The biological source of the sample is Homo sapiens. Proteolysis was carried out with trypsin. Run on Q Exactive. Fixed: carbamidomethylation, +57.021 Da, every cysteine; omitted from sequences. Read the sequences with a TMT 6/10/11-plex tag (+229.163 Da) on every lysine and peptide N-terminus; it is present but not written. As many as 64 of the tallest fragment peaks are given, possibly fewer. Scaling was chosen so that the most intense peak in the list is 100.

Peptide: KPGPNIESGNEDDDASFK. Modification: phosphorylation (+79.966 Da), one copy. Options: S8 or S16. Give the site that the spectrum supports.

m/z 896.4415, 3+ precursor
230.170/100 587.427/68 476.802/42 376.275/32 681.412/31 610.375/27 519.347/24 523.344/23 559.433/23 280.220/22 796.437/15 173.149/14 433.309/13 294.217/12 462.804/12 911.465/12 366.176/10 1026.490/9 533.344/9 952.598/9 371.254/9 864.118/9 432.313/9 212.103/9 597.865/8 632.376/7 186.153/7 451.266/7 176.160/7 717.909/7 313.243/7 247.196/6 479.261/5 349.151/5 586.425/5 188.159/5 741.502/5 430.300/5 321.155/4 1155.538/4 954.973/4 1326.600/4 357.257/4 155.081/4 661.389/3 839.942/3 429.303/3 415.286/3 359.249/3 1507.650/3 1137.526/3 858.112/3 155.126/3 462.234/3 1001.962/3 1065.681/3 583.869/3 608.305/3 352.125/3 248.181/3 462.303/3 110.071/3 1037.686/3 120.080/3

Compatible with y3 at 610.375, y4 at 681.412 and y5 at 796.437: S8. Not compatible: S16. The site is S8, that is, KPGPNIES[Phospho]GNEDDDASFK.

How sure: 0.99
Annotation: 120.080 [immonium F], 155.081 [internal PG], 212.103 [internal PN], 230.170 [whole tag], 294.217 [b1++], 359.249 [y1-NH3], 366.176 [internal PGPN], 371.254 [b3++], 376.275 [y1], 476.802 [b5++], 479.261 [internal PGPNI], 523.344 [y2], 533.344 [b6++], 559.433 [a1], 587.427 [b1], 597.865 [b7++], 608.305 [internal PGPNIE], 610.375 [y3], 632.376 [b8-H3PO4++], 681.412 [y4], 717.909 [b10-H3PO4++], 741.502 [b3], 796.437 [y5], 839.942 [b12-H3PO4++], 911.465 [y6], 952.598 [b5], 954.973 [b14-H3PO4++], 1001.962 [y17-H3PO4++], 1026.490 [y7], 1037.686 [a6], 1065.681 [b6], 1137.526 [y8-H2O], 1155.538 [y8], 1326.600 [y10]